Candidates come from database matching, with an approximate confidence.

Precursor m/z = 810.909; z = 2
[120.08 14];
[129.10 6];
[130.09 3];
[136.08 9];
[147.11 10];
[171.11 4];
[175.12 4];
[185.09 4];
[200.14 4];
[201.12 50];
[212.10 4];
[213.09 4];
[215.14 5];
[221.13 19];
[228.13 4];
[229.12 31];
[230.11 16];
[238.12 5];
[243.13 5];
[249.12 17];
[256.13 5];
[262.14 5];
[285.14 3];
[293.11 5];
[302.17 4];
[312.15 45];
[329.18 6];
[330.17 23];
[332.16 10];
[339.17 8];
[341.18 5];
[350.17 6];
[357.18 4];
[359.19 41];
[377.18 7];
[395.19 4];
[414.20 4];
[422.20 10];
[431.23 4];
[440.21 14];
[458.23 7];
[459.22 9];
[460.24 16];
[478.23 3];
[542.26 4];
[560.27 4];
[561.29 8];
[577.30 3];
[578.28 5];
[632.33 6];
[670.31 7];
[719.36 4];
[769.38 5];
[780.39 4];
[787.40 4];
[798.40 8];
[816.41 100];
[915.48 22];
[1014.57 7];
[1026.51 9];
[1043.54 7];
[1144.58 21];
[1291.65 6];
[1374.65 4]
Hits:
1) DITFTQVPSATTPDK, probability 0.99
Modifications: none | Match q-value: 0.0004 | Precursor neutral mass: 1619.803 Da | Residues the ladder does not order: D1-I2
Peak annotations: 147.11 y1, 262.14 y2, 359.19 y3, 460.24 y4, 561.29 y5, 632.33 y6, 719.36 y7, 816.41 y8, 915.48 y9, 1043.54 y10, 1144.58 y11, 1291.65 y12, 229.12 b2, 330.17 b3, 578.28 b5, 129.10 y1-18, 130.09 y1-17, 341.18 y3-18, 798.40 y8-18, 1026.51 y10-17, 312.15 b3-18, 459.22 b4-18, 560.27 b5-18, 787.40 b7-18, 201.12 a2, 302.17 a3, 185.09 internal PS, 200.14 internal QV-28, 212.10 internal TQ-18, 213.09 internal PD, 215.14 internal IT, 221.13 internal TF-28, 228.13 internal QV, 230.11 internal TQ, 238.12 internal PSA-18, 249.12 internal TF, 256.13 internal PSA, 329.18 internal TQV, 332.16 internal TFT-18, 350.17 internal TFT, 357.18 internal PSAT, 377.18 internal FTQ, 458.23 internal PSATT, 478.23 internal TFTQ, 120.08 imm. F

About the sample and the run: The study covers Spodoptera frugiperda and Trichoplusia ni. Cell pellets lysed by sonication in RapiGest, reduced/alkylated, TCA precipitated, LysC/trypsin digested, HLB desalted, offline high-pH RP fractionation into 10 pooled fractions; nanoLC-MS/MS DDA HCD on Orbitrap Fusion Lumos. Experimental condition: strain: Sf21; material: cells; extract: tryptic peptides, high pH reversed-phase prefractionated; method: MaxQuant Andromeda peak list, HCD FTMS. The enzyme used for digestion was trypsin. Fragment m/z values are singly charged equivalents where a charge could be assigned, and as recorded otherwise.